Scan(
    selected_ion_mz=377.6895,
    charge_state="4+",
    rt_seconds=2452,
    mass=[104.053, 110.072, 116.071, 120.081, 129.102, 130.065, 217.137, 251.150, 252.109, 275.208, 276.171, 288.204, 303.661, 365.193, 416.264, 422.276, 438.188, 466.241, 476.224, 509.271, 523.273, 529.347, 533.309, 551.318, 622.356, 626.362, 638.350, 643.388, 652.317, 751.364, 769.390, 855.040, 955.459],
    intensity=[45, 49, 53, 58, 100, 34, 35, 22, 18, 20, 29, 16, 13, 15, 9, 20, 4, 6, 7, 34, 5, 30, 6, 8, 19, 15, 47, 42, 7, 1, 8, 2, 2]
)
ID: STLHNWMSEFKK
Estimated probability: 0.99
Mods: none
Theoretical neutral mass: 1506.7289 Da
Precursor error: -0.0 ppm
Share of listed intensity explained: 50%
Bonds covered: 5 of 11
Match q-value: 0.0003
Source protein: SWI/SNF-related matrix-associated actin-dependent regulator of chromatin subfamily A member 5 (Smarca5, Q91ZW3)
Protein's organism: Mus musculus
Stretches of unproven order: S1-W6
Peaks accounted for: 104.053 [imm(M)], 110.072 [imm(H)], 120.081 [imm(F)], 129.102 [y1-H2O], 275.208 [y2], 365.193 [LHN internal], 422.276 [y3], 438.188 [HNW internal], 466.241 [TLHN internal], 533.309 [y4-H2O], 551.318 [y4], 638.350 [y5], 769.390 [y6]

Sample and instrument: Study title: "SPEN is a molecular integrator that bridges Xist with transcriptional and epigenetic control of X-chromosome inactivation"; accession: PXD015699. Organism(s): Mus musculus. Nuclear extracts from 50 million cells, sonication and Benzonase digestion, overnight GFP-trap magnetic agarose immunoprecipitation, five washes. Sample details: material: nuclear extract; extract: GFP-trap immunoprecipitate. The peptides come from proteins digested with trypsin. Acquisition: HCD on Q Exactive HF-X.